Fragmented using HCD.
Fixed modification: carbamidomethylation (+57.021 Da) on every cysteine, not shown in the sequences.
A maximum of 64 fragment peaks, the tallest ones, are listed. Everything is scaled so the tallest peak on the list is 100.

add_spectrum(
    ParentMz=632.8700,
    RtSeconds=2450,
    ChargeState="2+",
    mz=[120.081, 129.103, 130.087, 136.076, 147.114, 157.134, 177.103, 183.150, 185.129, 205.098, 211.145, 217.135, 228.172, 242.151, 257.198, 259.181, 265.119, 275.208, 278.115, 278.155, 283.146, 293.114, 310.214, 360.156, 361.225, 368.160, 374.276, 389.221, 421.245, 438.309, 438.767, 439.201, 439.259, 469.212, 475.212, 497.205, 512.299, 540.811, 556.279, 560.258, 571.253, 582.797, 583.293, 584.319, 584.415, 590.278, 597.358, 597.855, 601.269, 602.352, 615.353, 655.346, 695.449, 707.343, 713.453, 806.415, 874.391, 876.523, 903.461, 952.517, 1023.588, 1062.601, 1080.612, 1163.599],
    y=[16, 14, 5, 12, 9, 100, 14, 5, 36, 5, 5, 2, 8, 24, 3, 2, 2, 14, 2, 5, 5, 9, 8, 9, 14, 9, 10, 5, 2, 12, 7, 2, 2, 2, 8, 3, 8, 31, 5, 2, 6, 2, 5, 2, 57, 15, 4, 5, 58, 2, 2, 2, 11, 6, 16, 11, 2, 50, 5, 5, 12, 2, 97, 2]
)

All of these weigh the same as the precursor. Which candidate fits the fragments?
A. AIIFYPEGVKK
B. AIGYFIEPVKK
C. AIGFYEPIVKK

C fits best. Count of matched b and y ions: 7 for A, 11 for B and 15 for C.

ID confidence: 99%
Interpreted peaks: 147.114 y1, 275.208 y2, 374.276 y3, 584.415 y5, 713.453 y6, 876.523 y7, 438.767 y7++, 1023.588 y8, 512.299 y8++, 1080.612 y9, 540.811 y9++, 597.358 y10++, 185.129 b2, 242.151 b3, 389.221 b4, 129.103 y1-H2O, 130.087 y1-NH3, 257.198 y2-H2O, 695.449 y6-H2O, 1062.601 y9-H2O, 157.134 a2, 361.225 a4, 177.103 int GF-CO, 183.150 int PI-CO, 205.098 int GF, 211.145 int PI, 228.172 int VK, 265.119 int YE-CO, 293.114 int YE, 310.214 int PIV, 368.160 int GFY, 438.309 int PIVK, 439.259 int EPIV, 497.205 int GFYE, 120.081 imm F, 136.076 imm Y, 597.855 y10++ isotope